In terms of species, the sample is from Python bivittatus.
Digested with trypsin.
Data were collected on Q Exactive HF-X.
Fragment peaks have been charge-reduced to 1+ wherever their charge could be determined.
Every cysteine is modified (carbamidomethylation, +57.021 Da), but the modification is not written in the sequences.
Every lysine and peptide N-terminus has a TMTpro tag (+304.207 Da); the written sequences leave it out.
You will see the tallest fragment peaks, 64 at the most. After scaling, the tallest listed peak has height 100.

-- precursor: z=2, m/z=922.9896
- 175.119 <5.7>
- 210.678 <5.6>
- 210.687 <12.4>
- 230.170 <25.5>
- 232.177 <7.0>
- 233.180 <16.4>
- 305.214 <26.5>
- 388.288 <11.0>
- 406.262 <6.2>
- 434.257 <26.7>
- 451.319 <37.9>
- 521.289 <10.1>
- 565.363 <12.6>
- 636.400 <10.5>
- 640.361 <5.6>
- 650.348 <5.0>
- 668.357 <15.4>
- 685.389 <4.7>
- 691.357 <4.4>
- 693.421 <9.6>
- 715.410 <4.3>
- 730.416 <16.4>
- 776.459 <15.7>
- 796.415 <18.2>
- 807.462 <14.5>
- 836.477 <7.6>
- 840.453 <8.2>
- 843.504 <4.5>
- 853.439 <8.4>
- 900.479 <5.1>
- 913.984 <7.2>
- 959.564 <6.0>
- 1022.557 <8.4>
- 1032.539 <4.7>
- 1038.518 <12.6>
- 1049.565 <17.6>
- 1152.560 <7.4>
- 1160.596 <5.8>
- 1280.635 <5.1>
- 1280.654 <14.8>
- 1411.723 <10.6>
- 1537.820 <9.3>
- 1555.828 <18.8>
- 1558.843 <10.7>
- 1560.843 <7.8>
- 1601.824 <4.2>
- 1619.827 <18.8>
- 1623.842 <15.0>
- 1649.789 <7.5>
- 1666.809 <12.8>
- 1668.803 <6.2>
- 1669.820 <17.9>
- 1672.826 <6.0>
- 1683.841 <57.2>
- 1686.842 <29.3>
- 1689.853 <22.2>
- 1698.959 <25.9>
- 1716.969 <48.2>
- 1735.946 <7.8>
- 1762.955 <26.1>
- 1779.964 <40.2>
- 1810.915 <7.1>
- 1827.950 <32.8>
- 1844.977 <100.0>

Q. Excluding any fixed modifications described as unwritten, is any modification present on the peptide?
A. Negative.

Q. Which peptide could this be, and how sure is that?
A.
1) ESFQGANNQNK	secure, 99%

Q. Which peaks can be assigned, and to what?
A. 305.214 cleaved tag, 406.262 a1, 434.257 b1, 451.319 y1, 521.289 b2, 565.363 y2, 640.361 a3, 650.348 b3-H2O, 668.357 b3, 693.421 y3, 796.415 b4, 807.462 y4, 853.439 b5, 913.984 precursor-H2O²⁺, 1032.539 y7-NH3, 1038.518 b7, 1049.565 y7, 1152.560 b8, 1160.596 y8-NH3, 1411.723 y10, 1844.977 precursor

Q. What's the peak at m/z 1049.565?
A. m/z 1049.565 is labelled y7, which refers to the last 7 residues (GANNQNK), charge 1+.

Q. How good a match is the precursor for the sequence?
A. Against the calculated m/z of 922.9910, the error is -1.5 ppm.

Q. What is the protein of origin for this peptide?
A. Protein prune homolog 2 (LOC103059608, A0A9F2R9W3), residues 1350 to 1360.

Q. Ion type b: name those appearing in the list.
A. b1, b2, b3, b4, b5, b7 and b8.